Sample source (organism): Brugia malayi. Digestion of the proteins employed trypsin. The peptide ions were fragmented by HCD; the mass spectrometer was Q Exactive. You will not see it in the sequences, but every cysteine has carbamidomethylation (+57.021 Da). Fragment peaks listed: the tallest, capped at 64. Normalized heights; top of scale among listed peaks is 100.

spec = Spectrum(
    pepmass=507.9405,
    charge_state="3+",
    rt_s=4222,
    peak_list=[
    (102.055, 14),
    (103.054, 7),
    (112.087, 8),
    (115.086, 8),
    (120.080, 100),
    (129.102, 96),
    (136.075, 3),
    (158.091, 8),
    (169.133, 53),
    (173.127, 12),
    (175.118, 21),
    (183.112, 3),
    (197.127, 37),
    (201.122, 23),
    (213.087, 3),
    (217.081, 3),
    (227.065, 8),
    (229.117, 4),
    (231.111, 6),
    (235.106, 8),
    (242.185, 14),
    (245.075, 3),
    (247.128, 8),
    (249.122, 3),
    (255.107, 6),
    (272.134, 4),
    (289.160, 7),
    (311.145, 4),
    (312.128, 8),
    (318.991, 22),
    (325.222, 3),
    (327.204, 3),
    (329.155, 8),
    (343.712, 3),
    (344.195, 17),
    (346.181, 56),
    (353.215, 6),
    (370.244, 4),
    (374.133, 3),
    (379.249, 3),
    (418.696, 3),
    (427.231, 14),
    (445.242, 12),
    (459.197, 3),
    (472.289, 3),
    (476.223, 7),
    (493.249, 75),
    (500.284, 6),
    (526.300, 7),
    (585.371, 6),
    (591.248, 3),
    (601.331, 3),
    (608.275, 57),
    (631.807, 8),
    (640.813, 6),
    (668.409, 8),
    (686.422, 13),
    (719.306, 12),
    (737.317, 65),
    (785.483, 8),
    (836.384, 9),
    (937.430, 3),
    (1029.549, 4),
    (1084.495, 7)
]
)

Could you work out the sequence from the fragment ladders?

With m/z 507.9405 and charge 3+, the precursor has a neutral mass of 1520.800 Da.

Reading from the C-terminal end, the y series starts at water plus a proton (19.018):
y1 175.118: +156.100 = R
y2 289.160: +114.042 = N
y3 346.181: +57.021 = G
y4 493.249: +147.068 = F
y5 608.275: +115.026 = D
y6 737.317: +129.042 = E
y7 836.384: +99.067 = V
y8 937.430: +101.046 = T
y9 1084.495: +147.065 = F
Remainder from the last y ion to MH+: 437.31 = residues left unassigned

b ions in order from the N-terminus, measured from a proton (1.007):
b2 242.185: +241.178 = maybe K + L/I; order not shown
b? 585.371: +343.186 = residues left unassigned
b? 686.422: +101.051 = T
b? 785.483: +99.061 = V
b? 1029.549: +244.066 = maybe D + E; order not shown

Across the two ladders, b 242.185 to the complement of y 1084.495: 196.13 = maybe P + V; order not shown

These singly charged ions give only part of the sequence: [gap 241.178][gap 196.13]FTVEDFGNR.

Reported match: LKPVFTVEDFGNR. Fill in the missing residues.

The gap of 241.178 is LK, calculated 241.179.
The gap of 196.13 is PV, calculated 196.121.
Whole peptide: calculated 1520.799 Da, measured 1520.800.

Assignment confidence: 98%
Marked peaks: 102.055 [imm E], 112.087 [imm R-NH3], 120.080 [imm F], 158.091 [y1-NH3], 169.133 [PV-CO internal], 173.127 [TV-CO internal], 175.118 [y1], 183.112 [TV-H2O internal], 197.127 [PV internal], 201.122 [TV internal], 217.081 [ED-CO internal], 227.065 [ED-H2O internal], 229.117 [VE internal], 231.111 [FT-H2O internal], 242.185 [b2], 245.075 [ED internal], 247.128 [y4²⁺], 249.122 [FT internal], 272.134 [y2-NH3], 289.160 [y2], 325.222 [KPV internal], 329.155 [y3-NH3], 343.712 [b6²⁺], 344.195 [PVF internal], 346.181 [y3], 418.696 [y7²⁺], 445.242 [PVFT internal], 472.289 [KPVF internal], 476.223 [y4-NH3], 493.249 [y4], 585.371 [b5], 591.248 [y5-NH3], 608.275 [y5], 631.807 [y11-H2O²⁺], 640.813 [y11²⁺], 668.409 [b6-H2O], 686.422 [b6], 719.306 [y6-H2O], 737.317 [y6], 785.483 [b7], 836.384 [y7], 937.430 [y8], 1029.549 [b9], 1084.495 [y9]